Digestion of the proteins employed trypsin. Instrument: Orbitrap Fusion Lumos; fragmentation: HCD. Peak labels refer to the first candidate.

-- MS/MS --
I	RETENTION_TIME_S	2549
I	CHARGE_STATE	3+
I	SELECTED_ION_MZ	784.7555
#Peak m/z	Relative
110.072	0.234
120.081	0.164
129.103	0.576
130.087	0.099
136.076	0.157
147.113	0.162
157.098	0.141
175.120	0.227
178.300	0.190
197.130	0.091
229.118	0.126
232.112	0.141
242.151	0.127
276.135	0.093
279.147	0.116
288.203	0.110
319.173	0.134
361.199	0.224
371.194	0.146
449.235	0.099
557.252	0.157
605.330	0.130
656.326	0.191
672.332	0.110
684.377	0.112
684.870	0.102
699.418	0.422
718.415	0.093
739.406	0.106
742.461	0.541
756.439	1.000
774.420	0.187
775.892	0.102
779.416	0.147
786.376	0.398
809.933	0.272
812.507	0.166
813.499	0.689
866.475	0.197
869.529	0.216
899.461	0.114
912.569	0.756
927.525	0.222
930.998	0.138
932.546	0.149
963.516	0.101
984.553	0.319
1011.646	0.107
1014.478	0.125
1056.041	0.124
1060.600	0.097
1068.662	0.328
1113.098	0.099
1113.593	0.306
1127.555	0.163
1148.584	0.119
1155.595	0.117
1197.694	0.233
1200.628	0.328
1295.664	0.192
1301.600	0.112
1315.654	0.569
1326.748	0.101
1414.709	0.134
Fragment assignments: [(147.113, "y1 +K"), (449.235, "y5"), (605.330, "y7 +GV"), (718.415, "y8 +L"), (932.546, "y10 +TL"), (1060.600, "y11 +Q"), (1056.041, "y21(2+)"), (279.147, "b5(2+)"), (1155.595, "b11"), (129.103, "y1-H2O"), (130.087, "y1-NH3"), (110.072, "imm(H)")]
Leading candidate: KLEEGLEDGLAHQTLLGVTGSGK
Est. probability: 90%
Error: +4.8 ppm
Matched intensity: 15%
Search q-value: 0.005
Observed mass: 2351.245 Da
Stretches of unproven order: K1-L2, E3-G5, L6-A11, T14-L15, G17-V18, T19-G22